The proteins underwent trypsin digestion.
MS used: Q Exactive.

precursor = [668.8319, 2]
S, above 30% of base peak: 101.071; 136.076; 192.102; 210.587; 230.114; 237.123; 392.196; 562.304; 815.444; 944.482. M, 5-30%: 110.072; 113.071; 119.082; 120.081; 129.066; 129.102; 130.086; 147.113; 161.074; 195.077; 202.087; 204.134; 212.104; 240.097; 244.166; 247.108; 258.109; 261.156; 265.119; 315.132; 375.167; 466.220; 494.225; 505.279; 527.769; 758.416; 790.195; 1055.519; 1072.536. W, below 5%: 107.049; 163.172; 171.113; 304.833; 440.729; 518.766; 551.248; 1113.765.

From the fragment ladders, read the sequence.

The precursor m/z of 668.8319 at charge 2+ translates to a neutral mass of 1335.649 Da.

y fragments, read from the C-terminus, starting with one water and one proton (19.018):
y1 147.113: +128.095 = K
y2 204.134: +57.021 = G
y3 261.156: +57.022 = G
y4 392.196: +131.040 = M
y5 505.279: +113.083 = L/I
y6 562.304: +57.025 = G
y8 758.416: +196.112 = a gap that could be P + V
y9 815.444: +57.028 = G
y10 944.482: +129.038 = E
y11 1072.536: +128.054 = Q
Delta mass, final y ion to intact peptide (MH+): 264.12 = a gap that could be T + Y

From these steps alone: <gap 264.12>QEG<gap 196.112>GLMGGK. Each L may be isoleucine.

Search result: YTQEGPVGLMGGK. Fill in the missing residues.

YT accounts for the 264.12 gap (calc. 264.111).
PV accounts for the 196.112 gap (calc. 196.121).
Calculated mass 1335.649 Da; observed 1335.649 Da.

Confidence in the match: 0.99
Ion assignments: immonium Q 101.071 | y1-18 129.102 | y1-17 130.086 | immonium Y 136.076 | y1 147.113 | int. GL 171.113 | y2 204.134 | int. TQ-18 212.104 | int. TQ 230.114 | a2 237.123 | int. QE-18 240.097 | b2-18 247.108 | int. QE 258.109 | y3 261.156 | b2 265.119 | int. QEG 315.132 | b3-18 375.167 | y4 392.196 | y5 505.279 | y11-18^2 527.769 | y6 562.304 | y8 758.416 | y9 815.444 | y10 944.482 | y11-17 1055.519 | y11 1072.536